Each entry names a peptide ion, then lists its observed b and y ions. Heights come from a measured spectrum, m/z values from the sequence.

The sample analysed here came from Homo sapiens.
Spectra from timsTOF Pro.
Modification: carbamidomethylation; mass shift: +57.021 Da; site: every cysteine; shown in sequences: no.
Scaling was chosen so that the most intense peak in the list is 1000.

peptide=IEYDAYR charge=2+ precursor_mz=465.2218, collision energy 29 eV
-----
243.134  271 b2+,
409.219  430 y3+,
524.246  552 y4+,
687.310  507 y5+,
816.352  1000 y6+
-----

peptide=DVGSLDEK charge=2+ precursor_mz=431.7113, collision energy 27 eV
-----
272.124  198 b3+,
391.182  270 y3+,
504.266  149 y4+,
591.298  279 y5+,
648.320  1000 y6+,
716.310  224 b7+
-----

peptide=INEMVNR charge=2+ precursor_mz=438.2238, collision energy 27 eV
-----
228.134  293 b2+,
289.162  290 y2+,
357.177  165 b3+,
388.230  445 y3+,
519.271  856 y4+,
648.313  670 y5+,
762.356  1000 y6+
-----

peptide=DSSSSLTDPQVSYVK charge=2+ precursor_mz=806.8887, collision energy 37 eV
-----
464.162  787 b5+,
496.277  708 y4+,
577.246  738 b6+,
595.345  612 y5+,
678.294  631 b7+,
820.456  757 y7+,
935.483  728 y8+,
1036.531  1000 y9+,
1149.615  456 y10+,
1236.647  223 y11+
-----

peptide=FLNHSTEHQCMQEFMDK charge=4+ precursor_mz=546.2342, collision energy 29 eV
-----
262.140  557 y2+,
375.203  320 b3+,
393.180  603 y3+,
540.249  406 y4+,
547.754  484 b9++,
599.294  333 b5+,
627.770  1000 b10++,
669.291  580 y5+,
693.290  361 b11++,
757.319  420 b12++,
792.318  406 y12++,
797.350  429 y6+,
821.840  393 b13++,
829.384  621 b7+,
835.834  589 y13++,
928.390  365 y7+,
966.443  324 b8+,
1088.421  616 y8+,
1094.501  100 b9+,
1216.479  470 y9+
-----

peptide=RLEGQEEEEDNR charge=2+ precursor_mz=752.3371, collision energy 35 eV
-----
289.162  1000 y2+,
404.189  760 y3+,
662.274  894 y5+,
971.443  731 b8+,
1100.485  519 b9+,
1105.439  817 y9+,
1215.512  779 b10+
-----

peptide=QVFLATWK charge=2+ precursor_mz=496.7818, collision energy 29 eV
-----
333.192  940 y2+,
434.240  593 y3+,
488.287  340 b4+,
505.277  586 y4+,
559.324  513 b5+,
618.361  1000 y5+,
765.429  373 y6+,
864.498  533 y7+
-----

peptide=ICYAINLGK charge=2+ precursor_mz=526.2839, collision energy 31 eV
-----
317.218  450 y3+,
431.261  830 y4+,
437.185  720 b3+,
508.222  610 b4+,
544.345  650 y5+,
615.382  1000 y6+,
778.446  850 y7+,
938.476  940 y8+
-----

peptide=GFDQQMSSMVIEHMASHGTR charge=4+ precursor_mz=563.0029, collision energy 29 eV
-----
333.188  447 y3+,
380.182  618 y7++,
448.711  719 y8++,
513.233  638 y9++,
557.279  729 y5+,
569.775  628 y10++,
619.309  292 y11++,
628.316  1000 y6+,
684.829  402 y12++,
728.345  362 y13++,
759.357  955 y7+,
771.861  452 y14++,
881.346  392 b8+,
1025.458  211 y9+,
1138.542  176 y10+
-----

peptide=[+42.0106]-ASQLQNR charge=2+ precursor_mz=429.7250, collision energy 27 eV
-----
417.220  784 y3+,
442.230  241 b4+,
530.305  1000 y4+,
570.288  568 b5+,
658.363  624 y5+,
745.395  802 y6+
-----

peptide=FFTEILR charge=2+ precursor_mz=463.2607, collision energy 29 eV
-----
288.203  239 y2+,
401.287  519 y3+,
530.330  572 y4+,
631.377  1000 y5+,
778.446  346 y6+
-----